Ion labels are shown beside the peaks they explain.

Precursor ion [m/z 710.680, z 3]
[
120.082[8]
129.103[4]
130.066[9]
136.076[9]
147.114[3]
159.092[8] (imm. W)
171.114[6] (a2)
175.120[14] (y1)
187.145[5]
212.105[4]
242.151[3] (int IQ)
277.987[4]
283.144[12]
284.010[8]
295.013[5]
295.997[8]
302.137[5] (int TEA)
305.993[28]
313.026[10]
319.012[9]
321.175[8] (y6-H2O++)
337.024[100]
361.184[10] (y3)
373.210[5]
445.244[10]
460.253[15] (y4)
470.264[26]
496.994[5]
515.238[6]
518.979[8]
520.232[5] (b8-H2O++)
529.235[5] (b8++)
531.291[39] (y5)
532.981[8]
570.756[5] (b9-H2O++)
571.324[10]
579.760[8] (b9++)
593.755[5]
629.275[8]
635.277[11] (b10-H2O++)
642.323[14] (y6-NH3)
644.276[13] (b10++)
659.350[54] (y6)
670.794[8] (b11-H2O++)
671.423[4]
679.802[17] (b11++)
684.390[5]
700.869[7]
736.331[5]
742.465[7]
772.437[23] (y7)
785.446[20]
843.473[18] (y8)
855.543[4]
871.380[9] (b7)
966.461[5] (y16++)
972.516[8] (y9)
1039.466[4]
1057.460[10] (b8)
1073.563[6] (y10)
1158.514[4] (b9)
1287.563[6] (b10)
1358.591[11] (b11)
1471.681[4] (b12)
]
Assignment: TPEEREEWTEAIQAVADR
Confidence in the match: almost certain
Calculated monoisotopic mass: 2129.0025 Da
Matched intensity: 49%
Protein match: RAC-gamma serine/threonine-protein kinase (AKT3, Q9Y243)
Location: 91-108
Taxon: Homo sapiens
Measured neutral mass: 2129.018 Da
Order not shown by the fragments: T1-P2, E3-E7, A16-D17

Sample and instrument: The sample material stems from Homo sapiens. The data were collected using HCD fragmentation.